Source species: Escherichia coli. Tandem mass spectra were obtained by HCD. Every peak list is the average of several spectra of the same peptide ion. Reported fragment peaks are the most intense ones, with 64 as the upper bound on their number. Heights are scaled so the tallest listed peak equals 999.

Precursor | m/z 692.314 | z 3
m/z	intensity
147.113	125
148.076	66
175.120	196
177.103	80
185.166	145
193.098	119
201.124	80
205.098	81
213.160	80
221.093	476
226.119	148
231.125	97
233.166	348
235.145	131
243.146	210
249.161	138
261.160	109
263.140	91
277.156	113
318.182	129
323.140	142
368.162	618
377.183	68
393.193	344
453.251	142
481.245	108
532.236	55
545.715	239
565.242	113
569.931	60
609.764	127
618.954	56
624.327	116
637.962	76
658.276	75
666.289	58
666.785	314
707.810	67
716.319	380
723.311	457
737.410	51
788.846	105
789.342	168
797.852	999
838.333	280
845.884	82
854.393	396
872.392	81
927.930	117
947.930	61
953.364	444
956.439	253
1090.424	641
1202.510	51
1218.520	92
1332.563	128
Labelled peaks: {"y1": 175.120, "y3": 393.193, "y5": 565.242, "y6": 666.289, "y7": 723.311, "y8": 838.333, "y9": 953.364, "y10": 1090.424, "y10++": 545.715, "y11": 1218.520, "y11++": 609.764, "y12": 1332.563, "y12++": 666.785, "y13++": 716.319, "y14++": 797.852, "y15++": 854.393, "y15+++": 569.931, "y16++": 927.930, "y16+++": 618.954, "y17++": 956.439, "y17+++": 637.962, "b2": 221.093, "b3": 368.162, "b4": 481.245, "y12-NH3++": 658.276, "y13-NH3++": 707.810, "y14-H2O++": 788.846, "y14-NH3++": 789.342, "y15-NH3++": 845.884, "y17-NH3++": 947.930, "a2": 193.098, "a4": 453.251, "int(GF-CO)": 177.103, "int(GF)": 205.098, "int(FI-CO)": 233.166, "int(YV-CO)": 235.145, "int(NK)": 243.146, "int(IY-CO)": 249.161, "int(FI)": 261.160, "int(YV)": 263.140, "int(IY)": 277.156, "int(GFI)": 318.182, "int(YVN)": 377.183}
ID: YGFIYVNKHDDGTGDMSR [99%]
Elemental formula: C90H131N25O30S
Calculated mass: 2073.9214 Da
Explained intensity: 88%
Order not fixed by the main ion series: G14-D15, M16-S17